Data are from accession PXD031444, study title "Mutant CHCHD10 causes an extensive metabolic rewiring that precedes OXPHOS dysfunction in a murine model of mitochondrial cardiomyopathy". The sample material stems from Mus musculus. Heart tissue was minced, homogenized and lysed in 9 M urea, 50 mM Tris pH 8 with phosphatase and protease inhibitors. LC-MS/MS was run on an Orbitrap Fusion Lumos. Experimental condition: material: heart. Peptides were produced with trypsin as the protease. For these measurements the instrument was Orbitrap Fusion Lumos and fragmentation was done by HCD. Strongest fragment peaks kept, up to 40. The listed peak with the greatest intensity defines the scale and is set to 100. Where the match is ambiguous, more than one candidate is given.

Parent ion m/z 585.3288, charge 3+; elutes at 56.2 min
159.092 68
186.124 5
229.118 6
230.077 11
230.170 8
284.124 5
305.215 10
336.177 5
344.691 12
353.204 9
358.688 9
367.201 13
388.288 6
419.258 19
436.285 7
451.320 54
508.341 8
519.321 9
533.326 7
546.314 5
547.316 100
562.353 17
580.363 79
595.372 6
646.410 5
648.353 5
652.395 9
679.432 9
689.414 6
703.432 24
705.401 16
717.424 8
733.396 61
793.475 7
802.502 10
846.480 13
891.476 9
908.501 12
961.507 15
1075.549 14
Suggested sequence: [TMTpro]-NQWIDNVEK[TMTpro]
Confidence: 0.99
Alternative assignments: nothing close
Molecular formula: C66[13C]14H126N16[15N]4O23; Monoisotopic mass: 1752.9656 Da; Precursor error: -0.6 ppm; Matched intensity: 75%; Backbone bonds with an ion: 8 of 8; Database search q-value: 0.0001; Protein: Vinculin (Vcl, Q64727); Position in protein: 700-708; Neutral mass: 1752.965 Da; Order not shown by the fragments: none
Fragment matches: 451.320: y1; 580.363: y2; 679.432: y3; 793.475: y4; 908.501: y5; 419.258: b1; 547.316: b2; 733.396: b3; 846.480: b4; 961.507: b5; 1075.549: b6; 562.353: y2-H2O; 891.476: y5-NH3; 519.321: a2; 705.401: a3; 229.118: int. ID; 230.077: int. DN; 159.092: imm(W); 305.215: tag ion